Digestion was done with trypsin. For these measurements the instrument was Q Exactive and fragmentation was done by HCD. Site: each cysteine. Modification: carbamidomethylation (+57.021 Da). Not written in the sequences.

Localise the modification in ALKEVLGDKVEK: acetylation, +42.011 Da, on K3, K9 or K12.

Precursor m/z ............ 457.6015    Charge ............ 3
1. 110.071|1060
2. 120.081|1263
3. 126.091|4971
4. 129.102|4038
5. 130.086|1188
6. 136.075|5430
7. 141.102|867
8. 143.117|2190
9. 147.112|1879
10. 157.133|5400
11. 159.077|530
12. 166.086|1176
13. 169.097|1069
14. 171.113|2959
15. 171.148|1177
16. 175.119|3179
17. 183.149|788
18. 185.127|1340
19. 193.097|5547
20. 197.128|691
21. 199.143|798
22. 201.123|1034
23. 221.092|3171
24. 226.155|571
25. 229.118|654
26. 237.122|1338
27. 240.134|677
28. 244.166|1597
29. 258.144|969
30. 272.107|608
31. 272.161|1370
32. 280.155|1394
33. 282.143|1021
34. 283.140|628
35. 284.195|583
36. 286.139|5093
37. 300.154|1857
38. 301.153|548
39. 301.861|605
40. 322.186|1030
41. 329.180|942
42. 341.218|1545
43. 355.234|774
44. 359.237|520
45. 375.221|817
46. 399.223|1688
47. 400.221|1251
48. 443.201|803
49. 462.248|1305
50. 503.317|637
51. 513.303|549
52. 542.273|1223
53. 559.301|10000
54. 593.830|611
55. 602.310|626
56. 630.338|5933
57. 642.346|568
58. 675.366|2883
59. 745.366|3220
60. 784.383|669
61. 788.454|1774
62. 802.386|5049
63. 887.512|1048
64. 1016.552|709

On the basis of y6 at 675.366, y7 at 788.454 and y8 at 887.512, the site that fits is K3, not K9. y1 at 147.112, y6 at 675.366 and y7 at 788.454 will fit K3 but will not fit K12. Site = K3; peptide = ALK[Acetyl]EVLGDKVEK.

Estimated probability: 90%
Fragment ions: 147.112 y1 +K, 375.221 y3 +VE, 503.317 y4 +K, 675.366 y6 +GD, 788.454 y7 +L, 887.512 y8 +V, 1016.552 y9 +E, 593.830 y10++ +K[Acetyl], 185.127 b2 +AL, 355.234 b3 +K[Acetyl], 129.102 y1-H2O, 130.086 y1-NH3, 258.144 y2-H2O, 329.180 y6-H2O++, 157.133 a2, 126.091 imm. K(ac)-NH3, 143.117 imm. K(ac)